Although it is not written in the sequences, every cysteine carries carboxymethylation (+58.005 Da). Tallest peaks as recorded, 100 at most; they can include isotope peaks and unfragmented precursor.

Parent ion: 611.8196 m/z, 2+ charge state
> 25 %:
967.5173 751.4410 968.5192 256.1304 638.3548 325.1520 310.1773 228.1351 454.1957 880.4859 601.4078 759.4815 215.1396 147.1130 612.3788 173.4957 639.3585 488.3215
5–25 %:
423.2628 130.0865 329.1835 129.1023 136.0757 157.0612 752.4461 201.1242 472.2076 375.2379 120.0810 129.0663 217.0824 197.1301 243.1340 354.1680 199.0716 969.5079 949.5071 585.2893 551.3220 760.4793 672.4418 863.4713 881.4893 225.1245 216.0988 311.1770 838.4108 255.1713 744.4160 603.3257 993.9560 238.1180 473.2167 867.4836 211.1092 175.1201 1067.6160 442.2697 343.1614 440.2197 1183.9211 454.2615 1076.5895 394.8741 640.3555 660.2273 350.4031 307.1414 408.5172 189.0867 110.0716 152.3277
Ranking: {"(fo)-QVSELSQLYK": "90%"}
Mods: formylation on the N-terminus
Monoisotopic mass: 1221.6241 Da
Precursor error: +0.4 ppm
Backbone bonds with an ion: 9 of 9
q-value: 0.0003
Observed mass: 1221.625 Da
Residues whose order the peaks leave open: none
Peaks accounted for: 967.5173 [y8] | 751.4410 [y6] | 968.5192 [y8 isotope] | 256.1304 [b2] | 638.3548 [y5] | 325.1520 [b3-H2O] | 310.1773 [y2] | 228.1351 [a2] | 454.1957 [b4-H2O] | 880.4859 [y7] | 215.1396 [int(EL-CO)] | 147.1130 [y1] | 639.3585 [y5 isotope] | 423.2628 [y3] | 130.0865 [y1-NH3] | 329.1835 [int(LSQ)] | 129.1023 [y1-H2O] | 136.0757 [imm(Y)] | 157.0612 [b1] | 752.4461 [y6 isotope] | 201.1242 [int(LS)] | 472.2076 [b4] | 129.0663 [a1] | 217.0824 [int(SE)] | 243.1340 [int(EL)] | 199.0716 [int(SE-H2O)] | 949.5071 [y8-H2O] | 585.2893 [b5] | 551.3220 [y4] | 881.4893 [y7 isotope] | 225.1245 [int(EL-H2O)] | 216.0988 [int(SQ)] | 238.1180 [b2-H2O] | 442.2697 [int(LSQL)] | 343.1614 [b3] | 189.0867 [int(SE-CO)]

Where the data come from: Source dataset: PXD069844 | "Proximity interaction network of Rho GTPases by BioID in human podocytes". The analysed material came from Homo sapiens. Recorded for this sample: material: immortalized podocytes, streptavidin pulldown; treatment: BioID bait Rac1; genotype: wild type. The digest was prepared with trypsin. Run on Orbitrap Fusion.